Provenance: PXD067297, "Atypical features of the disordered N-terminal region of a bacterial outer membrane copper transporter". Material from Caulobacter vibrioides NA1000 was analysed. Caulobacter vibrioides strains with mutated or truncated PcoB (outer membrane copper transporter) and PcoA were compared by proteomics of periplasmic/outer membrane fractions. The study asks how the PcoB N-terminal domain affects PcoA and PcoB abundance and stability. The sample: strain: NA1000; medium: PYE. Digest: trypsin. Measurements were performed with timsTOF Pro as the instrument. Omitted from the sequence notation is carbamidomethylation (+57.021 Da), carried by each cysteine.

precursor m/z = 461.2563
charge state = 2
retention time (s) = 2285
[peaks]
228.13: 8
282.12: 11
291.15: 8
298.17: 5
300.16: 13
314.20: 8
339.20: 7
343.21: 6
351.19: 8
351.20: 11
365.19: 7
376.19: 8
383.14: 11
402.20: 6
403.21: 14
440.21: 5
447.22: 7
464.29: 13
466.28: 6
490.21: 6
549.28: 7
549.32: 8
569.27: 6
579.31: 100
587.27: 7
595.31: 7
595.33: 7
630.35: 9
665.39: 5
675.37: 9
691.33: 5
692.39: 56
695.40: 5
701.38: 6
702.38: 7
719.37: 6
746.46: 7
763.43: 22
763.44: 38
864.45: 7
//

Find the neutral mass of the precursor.
From (m/z − 1.00728) × 2 we get 920.498 Da.

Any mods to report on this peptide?
No reportable modification.

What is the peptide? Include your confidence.
GTALDIFGK
Confidence in the match: 0.99

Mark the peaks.
300.16 is internal-ALD, 351.20 is y(3), 376.19 is internal-DIF, 440.21 is b(5)-H2O, 464.29 is y(4), 579.31 is y(5), 675.37 is y(6)-NH3, 692.39 is y(6), 763.43 is y(7)